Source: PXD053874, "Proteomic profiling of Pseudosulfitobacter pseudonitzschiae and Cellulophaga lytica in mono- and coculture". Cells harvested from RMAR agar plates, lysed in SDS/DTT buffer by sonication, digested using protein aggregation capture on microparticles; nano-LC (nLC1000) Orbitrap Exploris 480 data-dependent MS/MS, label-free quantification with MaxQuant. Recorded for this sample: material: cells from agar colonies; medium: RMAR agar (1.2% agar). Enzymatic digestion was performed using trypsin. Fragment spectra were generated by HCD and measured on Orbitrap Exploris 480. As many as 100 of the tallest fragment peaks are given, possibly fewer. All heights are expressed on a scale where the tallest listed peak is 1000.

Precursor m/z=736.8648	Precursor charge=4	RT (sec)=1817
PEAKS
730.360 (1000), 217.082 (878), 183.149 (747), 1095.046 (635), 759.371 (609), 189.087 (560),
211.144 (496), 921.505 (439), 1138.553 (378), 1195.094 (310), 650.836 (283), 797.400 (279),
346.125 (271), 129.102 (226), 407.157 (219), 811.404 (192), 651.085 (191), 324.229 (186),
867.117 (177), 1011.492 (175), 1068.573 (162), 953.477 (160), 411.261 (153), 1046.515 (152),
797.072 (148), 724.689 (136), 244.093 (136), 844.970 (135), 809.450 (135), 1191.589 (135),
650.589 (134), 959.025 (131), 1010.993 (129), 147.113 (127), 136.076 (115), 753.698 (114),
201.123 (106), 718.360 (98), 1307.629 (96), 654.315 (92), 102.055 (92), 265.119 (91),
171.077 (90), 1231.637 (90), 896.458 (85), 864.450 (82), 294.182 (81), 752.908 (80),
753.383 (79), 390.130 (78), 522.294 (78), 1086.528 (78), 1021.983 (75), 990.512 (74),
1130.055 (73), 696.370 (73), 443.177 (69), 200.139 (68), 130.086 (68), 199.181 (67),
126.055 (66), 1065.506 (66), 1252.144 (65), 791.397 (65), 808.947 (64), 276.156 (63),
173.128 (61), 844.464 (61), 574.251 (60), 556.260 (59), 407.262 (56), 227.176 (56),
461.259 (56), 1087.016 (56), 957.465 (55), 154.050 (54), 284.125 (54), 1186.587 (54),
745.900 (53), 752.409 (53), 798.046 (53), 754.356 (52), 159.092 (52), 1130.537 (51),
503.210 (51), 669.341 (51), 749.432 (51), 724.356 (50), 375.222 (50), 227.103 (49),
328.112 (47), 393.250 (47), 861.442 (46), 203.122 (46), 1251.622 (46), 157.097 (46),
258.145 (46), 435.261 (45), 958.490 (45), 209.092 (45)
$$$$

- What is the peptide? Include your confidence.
  SEEPILSPADNGIWKGEEQDRFAVEK
Confidence: 99%

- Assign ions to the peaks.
  imm. E = 102.055, y1-H2O+ = 129.102, y1-NH3+ = 130.086, y1+ = 147.113, imm. W = 159.092, internal-LS-CO = 173.128, internal-PI-CO = 183.149, a2+ = 189.087, internal-IL-CO = 199.181, internal-LS = 201.123, internal-EP-H2O = 209.092, internal-PI = 211.144, b2+ = 217.082, internal-EP = 227.103, internal-IL = 227.176, internal-QD = 244.093, y2-H2O+ = 258.145, y2+ = 276.156, internal-PAD = 284.125, internal-PIL = 324.229, b3-H2O+ = 328.112, b3+ = 346.125, y3+ = 375.222, internal-PILS = 411.261, b4+ = 443.177, b5+ = 556.260, y23++++ = 650.589, y23++++ M+1 = 650.836, y23++++ M+2 = 651.085, y11++ = 654.315, b6+ = 669.341, y12++ = 718.360, y19+++ = 730.360, y6+ = 749.432, y20+++ = 759.371, y21+++ = 797.072, y21+++ M+1 = 797.400, y13++ = 811.404, y7+ = 864.450, y23+++ = 867.117, y15++ = 896.458, y16++ = 953.477, y17++ = 1010.993, y17++ M+1 = 1011.492, y18++ = 1046.515, y19-NH3++ = 1086.528, y19++ = 1095.046, y20++ = 1138.553, y21-NH3++ = 1186.587, y21++ = 1195.094, y11+ = 1307.629